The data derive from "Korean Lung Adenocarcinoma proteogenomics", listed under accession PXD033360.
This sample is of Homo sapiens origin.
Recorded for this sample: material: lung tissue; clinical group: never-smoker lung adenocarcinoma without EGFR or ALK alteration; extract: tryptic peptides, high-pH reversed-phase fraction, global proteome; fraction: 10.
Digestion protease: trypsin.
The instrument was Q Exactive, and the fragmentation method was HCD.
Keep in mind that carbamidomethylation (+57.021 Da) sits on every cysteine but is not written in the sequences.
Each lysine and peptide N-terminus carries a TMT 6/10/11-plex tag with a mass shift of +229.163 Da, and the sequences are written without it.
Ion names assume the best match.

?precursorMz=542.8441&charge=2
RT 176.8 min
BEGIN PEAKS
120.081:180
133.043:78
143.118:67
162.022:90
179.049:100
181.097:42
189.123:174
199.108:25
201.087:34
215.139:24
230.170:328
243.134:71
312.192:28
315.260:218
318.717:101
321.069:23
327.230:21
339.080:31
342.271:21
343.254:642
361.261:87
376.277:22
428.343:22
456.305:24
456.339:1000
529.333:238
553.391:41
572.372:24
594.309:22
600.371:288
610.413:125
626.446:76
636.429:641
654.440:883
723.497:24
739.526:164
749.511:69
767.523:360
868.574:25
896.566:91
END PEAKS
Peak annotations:
  181.097 int. PT-H2O
  189.123 y2+
  199.108 int. PT
  201.087 int. EA
  215.139 int. TL
  230.170 tag ion
  243.134 int. LE
  312.192 int. LPT
  315.260 a1+
  343.254 b1+
  428.343 a2+
  456.339 b2+
  553.391 b3+
  626.446 a4+
  636.429 b4-H2O+
  654.440 b4+
  739.526 a5+
  749.511 b5-H2O+
  767.523 b5+
  868.574 a6+
  896.566 b6+
Proposed sequence: ILPTLEAV [very strong]
Molecular formula: C48[13C]4H90N9[15N]O14 | Monoisotopic mass: 1083.6743 Da | Mass error: -0.6 ppm | Protein match: Interleukin enhancer-binding factor 2 (ILF2, Q12905) | Residues: 128-135 | Measured neutral mass: 1083.674 Da | Order taken from the database: A7-V8